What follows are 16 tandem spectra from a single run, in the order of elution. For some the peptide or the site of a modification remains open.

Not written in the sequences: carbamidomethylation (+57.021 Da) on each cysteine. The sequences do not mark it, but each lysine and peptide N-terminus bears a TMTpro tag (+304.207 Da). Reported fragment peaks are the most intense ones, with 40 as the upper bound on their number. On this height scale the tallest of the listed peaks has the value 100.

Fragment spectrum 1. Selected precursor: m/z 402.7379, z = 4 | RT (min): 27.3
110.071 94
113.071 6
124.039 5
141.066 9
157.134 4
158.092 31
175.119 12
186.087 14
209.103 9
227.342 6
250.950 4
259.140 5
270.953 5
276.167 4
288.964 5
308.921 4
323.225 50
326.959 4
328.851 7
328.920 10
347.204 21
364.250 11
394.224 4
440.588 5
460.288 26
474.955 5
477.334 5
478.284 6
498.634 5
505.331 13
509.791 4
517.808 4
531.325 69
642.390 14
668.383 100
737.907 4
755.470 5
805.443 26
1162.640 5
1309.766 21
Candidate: NAISIHHALATR
Match probability: 99%
Elemental formula: C64[13C]7H119N21[15N]2O19
Cleavages seen: 7 of 11
Observed mass: 1606.922 Da
Order not fixed by the main ion series: N1-I5
Peak labels: 175.119: y1, 276.167: y2, 347.204: y3, 460.288: y4, 531.325: y5, 668.383: y6, 805.443: y7, 158.092: y1-NH3, 259.140: y2-NH3, 209.103: internal HA, 110.071: immonium H

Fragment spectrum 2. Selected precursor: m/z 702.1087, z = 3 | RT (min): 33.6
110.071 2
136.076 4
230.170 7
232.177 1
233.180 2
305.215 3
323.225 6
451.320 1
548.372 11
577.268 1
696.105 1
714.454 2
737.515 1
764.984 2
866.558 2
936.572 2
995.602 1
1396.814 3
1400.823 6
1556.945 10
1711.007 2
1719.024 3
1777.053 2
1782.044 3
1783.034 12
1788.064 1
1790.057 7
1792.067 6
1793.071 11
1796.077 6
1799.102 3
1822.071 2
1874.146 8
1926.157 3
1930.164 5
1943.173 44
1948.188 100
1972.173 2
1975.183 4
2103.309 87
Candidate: KEEKEPK
Match probability: 90%
Elemental formula: C70[13C]28H166N14[15N]8O26
Cleavages seen: 6 of 6
Observed mass: 2103.304 Da
Order not fixed by the main ion series: none
Peak labels: 451.320: y1, 548.372: y2, 737.515: b1, 866.558: b2, 995.602: b3, 714.454: b4²⁺, 1556.945: b5, 696.105: p-H2O³⁺, 305.215: whole tag

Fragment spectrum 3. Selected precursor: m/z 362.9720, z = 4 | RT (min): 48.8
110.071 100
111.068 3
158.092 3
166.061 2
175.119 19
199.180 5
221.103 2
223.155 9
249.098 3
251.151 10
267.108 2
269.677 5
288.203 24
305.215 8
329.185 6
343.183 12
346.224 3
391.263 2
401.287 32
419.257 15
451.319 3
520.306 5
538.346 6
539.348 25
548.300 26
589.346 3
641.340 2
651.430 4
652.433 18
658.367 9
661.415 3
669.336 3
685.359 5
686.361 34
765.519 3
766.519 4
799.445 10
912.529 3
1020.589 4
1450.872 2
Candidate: NEHILHLLR
Match probability: 99%
Elemental formula: C59[13C]7H110N18[15N]2O16
Cleavages seen: 8 of 8
Observed mass: 1447.859 Da
Order not fixed by the main ion series: none
Peak labels: 175.119: y1, 288.203: y2, 401.287: y3, 538.346: y4, 269.677: y4²⁺, 651.430: y5, 419.257: b1, 548.300: b2, 685.359: b3, 343.183: b3²⁺, 158.092: y1-NH3, 391.263: a1, 520.306: a2, 223.155: internal HI-CO, 249.098: internal EH-H2O, 251.151: internal HI, 267.108: internal EH, 110.071: immonium H, 305.215: whole tag

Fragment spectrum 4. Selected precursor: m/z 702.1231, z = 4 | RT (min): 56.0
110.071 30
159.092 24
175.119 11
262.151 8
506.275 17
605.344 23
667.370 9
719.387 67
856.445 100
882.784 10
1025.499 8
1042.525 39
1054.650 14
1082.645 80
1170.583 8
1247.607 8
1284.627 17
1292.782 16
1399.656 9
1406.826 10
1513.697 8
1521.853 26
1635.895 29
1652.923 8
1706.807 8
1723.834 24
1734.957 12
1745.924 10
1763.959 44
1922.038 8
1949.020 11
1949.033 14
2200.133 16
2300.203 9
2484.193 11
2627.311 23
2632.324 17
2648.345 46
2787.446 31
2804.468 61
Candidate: GSSNKPLNDNQWHNVMISR
Match probability: 99%
Elemental formula: C108[13C]14H195N33[15N]4O36S
Cleavages seen: 12 of 18
Observed mass: 2804.463 Da
Order not fixed by the main ion series: G1-K5, P6-L7, M16-I17
Peak labels: 175.119: y1, 262.151: y2, 506.275: y4, 605.344: y5, 719.387: y6, 856.445: y7, 1042.525: y8, 1170.583: y9, 1284.627: y10, 1399.656: y11, 1513.697: y12, 1723.834: y14, 1082.645: b5, 1292.782: b7, 1406.826: b8, 1521.853: b9, 1635.895: b10, 1763.959: b11, 2300.203: b15, 1025.499: y8-NH3, 1706.807: y14-NH3, 1054.650: a5, 110.071: immonium H, 159.092: immonium W

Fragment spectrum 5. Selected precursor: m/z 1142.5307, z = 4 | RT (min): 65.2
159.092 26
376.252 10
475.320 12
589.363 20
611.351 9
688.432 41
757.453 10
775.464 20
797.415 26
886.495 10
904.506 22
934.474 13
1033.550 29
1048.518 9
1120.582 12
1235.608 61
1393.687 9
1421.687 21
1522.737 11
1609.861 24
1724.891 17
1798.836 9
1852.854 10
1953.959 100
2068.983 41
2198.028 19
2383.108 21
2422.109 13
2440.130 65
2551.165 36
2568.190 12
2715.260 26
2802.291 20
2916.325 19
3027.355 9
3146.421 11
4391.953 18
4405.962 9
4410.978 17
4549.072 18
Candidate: AVNVSEESDWTENSFQGGQEDGGDDKENHGECK
Match probability: 99%
Elemental formula: C171[13C]21H291N47[15N]6O73S
Cleavages seen: 26 of 32
Observed mass: 4566.094 Da
Order not fixed by the main ion series: G18-Q19, G22-D24, K26-E27, G30-E31, C32-K33
Peak labels: 611.351: y2, 797.415: y4, 934.474: y5, 1048.518: y6, 1609.861: y8, 1724.891: y9, 1953.959: y12, 2068.983: y13, 2198.028: y14, 2383.108: y16, 2440.130: y17, 2568.190: y18, 2715.260: y19, 2802.291: y20, 2916.325: y21, 3146.421: y23, 376.252: b1, 475.320: b2, 589.363: b3, 688.432: b4, 775.464: b5, 904.506: b6, 1033.550: b7, 1120.582: b8, 1235.608: b9, 1421.687: b10, 1522.737: b11, 1852.854: b14, 2422.109: y17-H2O, 2551.165: y18-NH3, 3027.355: y22-H2O, 757.453: b5-H2O, 886.495: b6-H2O, 1393.687: a10, 159.092: immonium W

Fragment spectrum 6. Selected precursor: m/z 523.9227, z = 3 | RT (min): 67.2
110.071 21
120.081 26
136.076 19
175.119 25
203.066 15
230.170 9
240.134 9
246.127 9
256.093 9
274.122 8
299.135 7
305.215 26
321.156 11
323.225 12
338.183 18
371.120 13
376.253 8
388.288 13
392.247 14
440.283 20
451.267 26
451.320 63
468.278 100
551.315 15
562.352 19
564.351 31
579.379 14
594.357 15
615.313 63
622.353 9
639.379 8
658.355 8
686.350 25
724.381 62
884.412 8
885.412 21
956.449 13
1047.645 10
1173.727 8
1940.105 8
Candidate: YM(ox)ACCLLYR
Match probability: 99%
Elemental formula: C62[13C]7H109N15[15N]2O18S3
Cleavages seen: 8 of 8
Observed mass: 1568.746 Da
Order not fixed by the main ion series: none
Peak labels: 175.119: y1, 338.183: y2, 451.267: y3, 564.351: y4, 724.381: y5, 884.412: y6, 468.278: b1, 615.313: b2, 686.350: b3, 321.156: y2-NH3, 551.315: b2-CH4SO, 622.353: b3-CH4SO, 440.283: a1, 658.355: a3, 246.127: internal CL-CO, 274.122: internal CL, 136.076: immonium Y, 305.215: whole tag

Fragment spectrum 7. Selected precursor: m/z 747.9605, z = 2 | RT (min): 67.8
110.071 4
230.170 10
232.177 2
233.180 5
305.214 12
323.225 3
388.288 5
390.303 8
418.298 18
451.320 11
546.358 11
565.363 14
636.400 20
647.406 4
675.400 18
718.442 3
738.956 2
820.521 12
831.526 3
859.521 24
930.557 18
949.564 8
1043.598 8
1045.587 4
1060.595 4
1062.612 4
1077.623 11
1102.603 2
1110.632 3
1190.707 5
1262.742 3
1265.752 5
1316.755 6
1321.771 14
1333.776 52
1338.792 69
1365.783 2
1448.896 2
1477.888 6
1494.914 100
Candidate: LQEALANK
Match probability: 99%
Elemental formula: C54[13C]14H117N13[15N]4O19
Cleavages seen: 6 of 7
Observed mass: 1493.906 Da
Order not fixed by the main ion series: A4-L5
Peak labels: 451.320: y1, 565.363: y2, 636.400: y3, 820.521: y5, 949.564: y6, 1077.623: y7, 418.298: b1, 546.358: b2, 675.400: b3, 859.521: b5, 930.557: b6, 1060.595: y7-NH3, 390.303: a1, 647.406: a3, 831.526: a5, 738.956: p-H2O²⁺, 1494.914: p, 305.214: whole tag

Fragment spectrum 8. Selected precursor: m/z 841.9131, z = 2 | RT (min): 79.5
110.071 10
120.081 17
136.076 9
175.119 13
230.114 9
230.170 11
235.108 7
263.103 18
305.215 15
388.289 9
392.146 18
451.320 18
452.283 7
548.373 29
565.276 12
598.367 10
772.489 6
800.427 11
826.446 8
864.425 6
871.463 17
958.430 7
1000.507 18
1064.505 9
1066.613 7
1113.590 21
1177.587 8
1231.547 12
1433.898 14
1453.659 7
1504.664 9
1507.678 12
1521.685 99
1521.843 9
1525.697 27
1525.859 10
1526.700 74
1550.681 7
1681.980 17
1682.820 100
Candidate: FCLTYEASMTR
Match probability: 90%
Elemental formula: C67[13C]7H116N16[15N]2O22S2
Cleavages seen: 5 of 10
Observed mass: 1681.812 Da
Order not fixed by the main ion series: C2-L3, Y5-E6, A7-T10
Peak labels: 175.119: y1, 565.276: y5, 958.430: y8, 1231.547: y10, 452.283: b1, 826.446: b4, 1682.820: p, 120.081: immonium F, 136.076: immonium Y, 305.215: whole tag

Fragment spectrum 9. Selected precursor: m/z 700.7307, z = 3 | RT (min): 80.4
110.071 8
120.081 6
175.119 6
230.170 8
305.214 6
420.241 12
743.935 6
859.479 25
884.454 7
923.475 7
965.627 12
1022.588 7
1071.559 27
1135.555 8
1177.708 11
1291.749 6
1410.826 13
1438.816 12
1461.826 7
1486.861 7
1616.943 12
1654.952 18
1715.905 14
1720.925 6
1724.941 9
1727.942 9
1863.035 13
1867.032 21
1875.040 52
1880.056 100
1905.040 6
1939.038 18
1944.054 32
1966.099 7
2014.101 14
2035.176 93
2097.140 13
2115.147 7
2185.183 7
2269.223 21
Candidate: DIKPDNFLM(ox)GIGR
Match probability: 90%
Elemental formula: C81[13C]14H156N20[15N]4O26S
Cleavages seen: 6 of 12
Observed mass: 2099.170 Da
Order not fixed by the main ion series: I2-K3, P4-D5, L8-G12
Peak labels: 175.119: y1, 923.475: y8, 1135.555: y10, 420.241: b1, 965.627: b3, 1177.708: b5, 1291.749: b6, 1438.816: b7, 859.479: y8-CH4SO, 1071.559: y10-CH4SO, 1616.943: y12-CH4SO, 1410.826: a7, 120.081: immonium F, 305.214: whole tag

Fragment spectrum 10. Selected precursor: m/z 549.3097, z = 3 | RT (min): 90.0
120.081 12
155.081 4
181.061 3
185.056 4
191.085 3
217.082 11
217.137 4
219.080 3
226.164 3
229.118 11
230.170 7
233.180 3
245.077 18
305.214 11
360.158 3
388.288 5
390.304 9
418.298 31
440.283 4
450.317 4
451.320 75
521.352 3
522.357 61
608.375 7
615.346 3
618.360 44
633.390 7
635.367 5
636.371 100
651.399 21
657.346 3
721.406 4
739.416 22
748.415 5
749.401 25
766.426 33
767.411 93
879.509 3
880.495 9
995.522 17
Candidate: IMSMIDEAK
Match probability: 99%
Elemental formula: C59[13C]14H126N12[15N]4O21S2
Cleavages seen: 7 of 8
Observed mass: 1644.907 Da
Order not fixed by the main ion series: M2-S3
Peak labels: 451.320: y1, 226.164: y1²⁺, 522.357: y2, 651.399: y3, 766.426: y4, 879.509: y5, 418.298: b1, 636.371: b3, 767.411: b4, 880.495: b5, 995.522: b6, 633.390: y3-H2O, 748.415: y4-H2O, 618.360: b3-H2O, 749.401: b4-H2O, 390.304: a1, 608.375: a3, 739.416: a4, 191.085: internal MS-CO, 217.082: internal DE-CO, 219.080: internal MS, 229.118: internal ID, 245.077: internal DE, 360.158: internal MID, 305.214: whole tag

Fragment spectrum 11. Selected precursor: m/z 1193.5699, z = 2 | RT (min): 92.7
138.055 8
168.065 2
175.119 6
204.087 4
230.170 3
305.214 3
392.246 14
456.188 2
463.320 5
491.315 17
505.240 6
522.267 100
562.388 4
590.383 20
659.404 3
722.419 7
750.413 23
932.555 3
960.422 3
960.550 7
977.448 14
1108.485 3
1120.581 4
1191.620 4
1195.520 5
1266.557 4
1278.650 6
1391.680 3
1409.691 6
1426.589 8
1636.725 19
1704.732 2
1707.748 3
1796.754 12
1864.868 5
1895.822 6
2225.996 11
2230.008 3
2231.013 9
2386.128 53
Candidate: SVVCPICASMPWGDPSYR
Match probability: 99%
Elemental formula: C98[13C]7H161N25[15N]2O30S3
Cleavages seen: 11 of 17
Observed mass: 2385.125 Da
Order not fixed by the main ion series: P5-I6, P11-D14, P15-Y17
Peak labels: 175.119: y1, 522.267: y4, 977.448: y8, 1108.485: y9, 1195.520: y10, 1266.557: y11, 1426.589: y12, 1636.725: y14, 1796.754: y15, 1895.822: y16, 392.246: b1, 491.315: b2, 590.383: b3, 750.413: b4, 960.550: b6, 1120.581: b7, 1191.620: b8, 1278.650: b9, 1409.691: b10, 1864.868: b14, 505.240: y4-NH3, 960.422: y8-NH3, 1391.680: b10-H2O, 463.320: a2, 562.388: a3, 722.419: a4, 932.555: a6, 2386.128: p, 456.188: internal PWGD, 305.214: whole tag

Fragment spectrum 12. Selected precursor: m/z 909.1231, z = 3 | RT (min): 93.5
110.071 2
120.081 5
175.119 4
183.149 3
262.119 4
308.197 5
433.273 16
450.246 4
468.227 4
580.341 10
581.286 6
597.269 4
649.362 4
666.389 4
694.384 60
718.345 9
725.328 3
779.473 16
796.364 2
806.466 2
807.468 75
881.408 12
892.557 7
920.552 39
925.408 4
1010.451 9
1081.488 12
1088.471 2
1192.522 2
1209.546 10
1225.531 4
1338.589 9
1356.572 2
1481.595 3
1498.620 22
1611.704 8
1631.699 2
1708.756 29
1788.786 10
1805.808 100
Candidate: QFNLIPPICEQAEYHMFQR
Match probability: 99%
Elemental formula: C117[13C]7H186N30[15N]2O33S2
Cleavages seen: 17 of 18
Observed mass: 2724.347 Da
Order not fixed by the main ion series: F17-Q18
Peak labels: 175.119: y1, 450.246: y3, 581.286: y4, 718.345: y5, 881.408: y6, 1010.451: y7, 1081.488: y8, 1209.546: y9, 1338.589: y10, 1498.620: y11, 1611.704: y12, 1708.756: y13, 1805.808: y14, 433.273: b1, 580.341: b2, 694.384: b3, 807.468: b4, 920.552: b5, 1192.522: y9-NH3, 1481.595: y11-NH3, 1788.786: y14-NH3, 666.389: a3, 779.473: a4, 892.557: a5, 262.119: internal FN, 308.197: internal IPP, 468.227: internal PPIC, 597.269: internal PPICE, 725.328: internal PPICEQ, 110.071: immonium H, 120.081: immonium F

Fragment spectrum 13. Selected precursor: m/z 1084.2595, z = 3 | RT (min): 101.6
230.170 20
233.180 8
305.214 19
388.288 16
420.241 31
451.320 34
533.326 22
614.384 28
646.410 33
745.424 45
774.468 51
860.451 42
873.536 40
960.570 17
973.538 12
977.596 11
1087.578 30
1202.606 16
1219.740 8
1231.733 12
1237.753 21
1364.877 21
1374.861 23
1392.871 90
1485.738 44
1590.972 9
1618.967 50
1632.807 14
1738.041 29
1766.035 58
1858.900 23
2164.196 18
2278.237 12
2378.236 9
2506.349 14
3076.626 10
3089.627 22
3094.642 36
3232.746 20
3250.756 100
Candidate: DLLQVSKPEFPWDNIDMYK
Match probability: 99%
Elemental formula: C132[13C]21H235N27[15N]6O41S
Cleavages seen: 16 of 18
Observed mass: 3249.757 Da
Order not fixed by the main ion series: P8-E9, P11-W12
Peak labels: 451.320: y1, 614.384: y2, 745.424: y3, 860.451: y4, 973.538: y5, 1087.578: y6, 1202.606: y7, 1485.738: y9, 1632.807: y10, 1858.900: y12, 2378.236: y14, 420.241: b1, 533.326: b2, 646.410: b3, 774.468: b4, 873.536: b5, 960.570: b6, 1392.871: b7, 1618.967: b9, 1766.035: b10, 2164.196: b13, 2278.237: b14, 2506.349: b16, 1374.861: b7-H2O, 1364.877: a7, 1590.972: a9, 1738.041: a10, 3250.756: p, 305.214: whole tag

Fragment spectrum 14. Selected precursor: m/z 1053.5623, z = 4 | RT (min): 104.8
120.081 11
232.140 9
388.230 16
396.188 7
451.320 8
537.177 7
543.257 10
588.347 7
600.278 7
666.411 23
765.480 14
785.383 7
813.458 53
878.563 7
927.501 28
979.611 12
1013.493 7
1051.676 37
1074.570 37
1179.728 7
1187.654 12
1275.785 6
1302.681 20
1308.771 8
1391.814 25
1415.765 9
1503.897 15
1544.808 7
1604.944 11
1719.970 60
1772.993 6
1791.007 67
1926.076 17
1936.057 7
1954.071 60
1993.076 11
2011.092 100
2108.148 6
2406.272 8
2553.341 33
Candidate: LNSKPQDLTDAYGPPSNFLEIDIFNPQTVGVGR
Match probability: 90%
Elemental formula: C177[13C]14H298N44[15N]4O58
Cleavages seen: 12 of 32
Observed mass: 4210.220 Da
Order not fixed by the main ion series: L1-K4, P5-D7, L8-L19, P26-Q27, T28-V29, G30-V31, G32-R33
Peak labels: 232.140: y2, 388.230: y4, 588.347: y6, 813.458: y8, 927.501: y9, 1074.570: y10, 1187.654: y11, 1302.681: y12, 1415.765: y13, 1544.808: y14, 1051.676: b4, 1391.814: b7, 396.188: internal PPSN, 543.257: internal PPSNF, 120.081: immonium F

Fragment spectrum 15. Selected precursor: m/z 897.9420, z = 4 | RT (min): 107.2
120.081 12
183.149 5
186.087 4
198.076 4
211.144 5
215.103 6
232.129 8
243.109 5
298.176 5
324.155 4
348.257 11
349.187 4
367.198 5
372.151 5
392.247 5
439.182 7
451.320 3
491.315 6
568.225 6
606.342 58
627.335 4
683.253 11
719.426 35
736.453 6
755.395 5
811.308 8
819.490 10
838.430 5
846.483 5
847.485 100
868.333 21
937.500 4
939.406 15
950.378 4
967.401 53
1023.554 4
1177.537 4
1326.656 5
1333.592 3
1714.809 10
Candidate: SVDIQPPEDEDQGVPLSSIEQTVNQEFANV
Match probability: 60%
Not ruled out: anything else (40%)
Observed mass: 3587.739 Da
Peak labels: 232.129: y2, 392.247: b1, 491.315: b2, 606.342: b3, 719.426: b4, 847.485: b5, 1714.809: b13, 215.103: y2-NH3, 819.490: a5, 183.149: internal PL-CO, 186.087: internal QG, 211.144: internal PL, 243.109: internal NQ, 298.176: internal PLS, 324.155: internal PPE, 372.151: internal NQE, 439.182: internal PPED, 568.225: internal PPEDE, 627.335: internal PLSSIE, 683.253: internal PPEDED, 120.081: immonium F

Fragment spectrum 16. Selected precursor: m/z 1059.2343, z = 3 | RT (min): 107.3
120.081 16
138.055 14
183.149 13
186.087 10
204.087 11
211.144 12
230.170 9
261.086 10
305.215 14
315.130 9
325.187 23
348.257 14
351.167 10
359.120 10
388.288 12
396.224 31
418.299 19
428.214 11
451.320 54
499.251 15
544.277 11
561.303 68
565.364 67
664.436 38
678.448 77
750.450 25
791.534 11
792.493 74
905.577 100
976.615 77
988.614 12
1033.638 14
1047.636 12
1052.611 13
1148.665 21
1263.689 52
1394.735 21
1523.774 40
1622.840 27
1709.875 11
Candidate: LFVQLAGDDMEVSATELM(ox)NILNK
Match probability: 99%
Elemental formula: C127[13C]14H233N29[15N]4O44S2
Cleavages seen: 17 of 22
Observed mass: 3174.681 Da
Order not fixed by the main ion series: A14-L17, M18-N19, L21-N22
Peak labels: 451.320: y1, 678.448: y3, 791.534: y4, 1052.611: y6, 418.299: b1, 565.364: b2, 664.436: b3, 792.493: b4, 905.577: b5, 976.615: b6, 1033.638: b7, 1148.665: b8, 1263.689: b9, 1394.735: b10, 1523.774: b11, 1622.840: b12, 1709.875: b13, 988.614: y6-CH4SO, 359.120: internal AGDD, 120.081: immonium F, 305.215: whole tag

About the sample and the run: organism=Rattus norvegicus. Proteolysis was carried out with trypsin. These spectra were measured on Q Exactive HF.